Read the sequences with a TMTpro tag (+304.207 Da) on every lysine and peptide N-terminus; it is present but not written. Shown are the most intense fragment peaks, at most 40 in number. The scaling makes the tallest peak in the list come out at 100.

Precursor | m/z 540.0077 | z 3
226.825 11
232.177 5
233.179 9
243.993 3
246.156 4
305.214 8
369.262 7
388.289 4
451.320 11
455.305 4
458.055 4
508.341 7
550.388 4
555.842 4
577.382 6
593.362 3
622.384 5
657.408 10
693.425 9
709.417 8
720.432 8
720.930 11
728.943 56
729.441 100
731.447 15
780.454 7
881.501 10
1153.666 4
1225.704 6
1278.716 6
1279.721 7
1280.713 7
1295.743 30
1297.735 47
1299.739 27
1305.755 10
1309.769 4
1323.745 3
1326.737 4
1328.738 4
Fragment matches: 451.320: y1, 508.341: y2, 622.384: y3, 709.417: y4, 780.454: y5, 881.501: y6, 369.262: b1(2+), 455.305: b3(2+), 555.842: b5(2+), 305.214: whole tag
Match: KTASNGK
Confidence: strong
Competing matches: n/a
PTMs: only the fixed ones; Chemical formula: C52[13C]21H127N13[15N]6O20; Theoretical neutral mass: 1617.0031 Da; Share of listed intensity explained: 15%; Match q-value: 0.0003; Observed mass: 1617.001 Da; Order taken from the database: none

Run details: Protein digestion was performed with trypsin. MS instrument: Orbitrap Fusion Lumos.